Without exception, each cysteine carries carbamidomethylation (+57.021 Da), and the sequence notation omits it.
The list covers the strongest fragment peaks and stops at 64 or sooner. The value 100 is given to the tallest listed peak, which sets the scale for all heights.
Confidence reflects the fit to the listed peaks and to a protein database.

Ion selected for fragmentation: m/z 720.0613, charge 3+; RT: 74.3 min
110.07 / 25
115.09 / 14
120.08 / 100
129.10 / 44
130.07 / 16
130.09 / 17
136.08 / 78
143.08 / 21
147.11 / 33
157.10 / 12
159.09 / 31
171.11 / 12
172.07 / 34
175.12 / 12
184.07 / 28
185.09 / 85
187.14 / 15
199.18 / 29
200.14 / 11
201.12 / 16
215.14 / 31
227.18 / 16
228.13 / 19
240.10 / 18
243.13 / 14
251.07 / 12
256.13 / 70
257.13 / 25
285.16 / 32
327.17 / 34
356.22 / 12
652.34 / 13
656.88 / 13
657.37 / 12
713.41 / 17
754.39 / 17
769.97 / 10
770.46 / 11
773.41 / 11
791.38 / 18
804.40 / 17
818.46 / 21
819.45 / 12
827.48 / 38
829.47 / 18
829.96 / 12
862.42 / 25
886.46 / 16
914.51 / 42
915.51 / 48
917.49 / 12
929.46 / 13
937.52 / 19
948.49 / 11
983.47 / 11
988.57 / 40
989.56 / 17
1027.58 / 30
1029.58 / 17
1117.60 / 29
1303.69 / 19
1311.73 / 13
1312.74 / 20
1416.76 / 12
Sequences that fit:
  NGLTLIELWEGLTVDDIKK as its M+1 isotope (90%)
Monoisotopic mass: 2156.1729 Da
Matched intensity: 29%
Cleavages seen: 10 of 18
Neutral mass: 2157.162 Da (M+1 peak)
Stretches of unproven order: N1-G2, T4-L5, G11-L12, T13-K18
Marked peaks:
110.07 / 25 none
115.09 / 14 none
120.08 / 100 none
129.10 / 44 y1-H2O
130.07 / 16 none
130.09 / 17 y1-NH3
136.08 / 78 none
143.08 / 21 none
147.11 / 33 y1
157.10 / 12 none
159.09 / 31 Imm-W
171.11 / 12 none
172.07 / 34 b2
175.12 / 12 none
184.07 / 28 none
185.09 / 85 none
187.14 / 15 none
199.18 / 29 none
200.14 / 11 none
201.12 / 16 none
215.14 / 31 none
227.18 / 16 none
228.13 / 19 none
240.10 / 18 none
243.13 / 14 none
251.07 / 12 none
256.13 / 70 none
257.13 / 25 none
285.16 / 32 b3
327.17 / 34 none
356.22 / 12 int. LIE
652.34 / 13 y11++
656.88 / 13 none
657.37 / 12 none
713.41 / 17 none
754.39 / 17 none
769.97 / 10 none
770.46 / 11 none
773.41 / 11 y13++
791.38 / 18 none
804.40 / 17 none
818.46 / 21 y7
819.45 / 12 none
827.48 / 38 none
829.47 / 18 none
829.96 / 12 y14++
862.42 / 25 none
886.46 / 16 none
914.51 / 42 y8-NH3
915.51 / 48 y8-NH3 13C
917.49 / 12 none
929.46 / 13 none
937.52 / 19 none
948.49 / 11 none
983.47 / 11 none
988.57 / 40 y9
989.56 / 17 none
1027.58 / 30 none
1029.58 / 17 none
1117.60 / 29 y10
1303.69 / 19 y11
1311.73 / 13 none
1312.74 / 20 none
1416.76 / 12 y12

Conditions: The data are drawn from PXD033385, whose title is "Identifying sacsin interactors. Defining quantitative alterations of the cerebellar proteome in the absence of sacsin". Organisms in this study: Homo sapiens and Mus musculus. Sample details: strain: C57BL/6; material: cerebellum; genotype: wild type; extract: whole tissue lysate (8 M urea); method: Orbitrap Exploris 480. The protease here was trypsin. Which fragmentation method? HCD.